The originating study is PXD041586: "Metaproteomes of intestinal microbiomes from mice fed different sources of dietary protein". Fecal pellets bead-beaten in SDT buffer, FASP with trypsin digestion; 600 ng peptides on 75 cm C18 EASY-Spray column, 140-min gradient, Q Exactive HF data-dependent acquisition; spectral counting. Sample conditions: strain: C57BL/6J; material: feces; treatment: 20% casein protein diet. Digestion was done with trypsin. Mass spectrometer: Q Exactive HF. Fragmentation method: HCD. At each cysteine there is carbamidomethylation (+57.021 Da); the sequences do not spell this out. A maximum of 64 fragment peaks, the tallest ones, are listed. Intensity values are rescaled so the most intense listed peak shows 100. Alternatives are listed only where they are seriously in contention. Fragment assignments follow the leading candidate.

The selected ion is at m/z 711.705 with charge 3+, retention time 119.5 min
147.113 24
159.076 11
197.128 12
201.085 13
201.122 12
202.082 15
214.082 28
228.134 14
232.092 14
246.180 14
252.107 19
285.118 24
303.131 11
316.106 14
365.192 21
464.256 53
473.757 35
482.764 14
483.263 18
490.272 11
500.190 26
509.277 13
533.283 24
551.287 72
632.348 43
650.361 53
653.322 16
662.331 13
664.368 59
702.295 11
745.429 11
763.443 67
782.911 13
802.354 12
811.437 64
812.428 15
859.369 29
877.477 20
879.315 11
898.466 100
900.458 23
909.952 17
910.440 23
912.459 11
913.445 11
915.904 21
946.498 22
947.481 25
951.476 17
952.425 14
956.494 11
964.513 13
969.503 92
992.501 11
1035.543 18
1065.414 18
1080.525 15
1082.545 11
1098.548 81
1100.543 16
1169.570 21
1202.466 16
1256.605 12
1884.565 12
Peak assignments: 898.47: y8; 969.50: y9; 1098.55: y10; 551.29: b6; 763.44: b8; 811.44: y7; 664.37: y6; 464.26: b5; 650.36: b7; 632.35: b7-H2O; 473.76: b10-H2O++; 947.48: b10-NH3; 533.28: b6-H2O; 147.11: y1; 946.50: b10-H2O; 1169.57: y11; 365.19: b4; 877.48: b9; 252.11: b3; 1035.54: b11; 653.32: b14-NH3++; 1080.53: y10-H2O; 202.08: internal NS; 246.18: y2; 228.13: internal LN; 482.76: b10++; 782.91: b16-H2O++; 509.28: b11-H2O++; 964.51: b10; 201.09: internal AE; 201.12: internal LS; 1256.61: y12; 745.43: b8-H2O; 159.08: internal SA
Sequences that fit:
1. GGHLVSVLNSAEASFLSSMVK (0.99)
Mods: none; Calculated mass: 2132.0936 Da; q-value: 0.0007; From protein: Regenerating islet-derived protein 3-beta (Reg3b, P35230); Residues: 73-93; Measured neutral mass: 2132.093 Da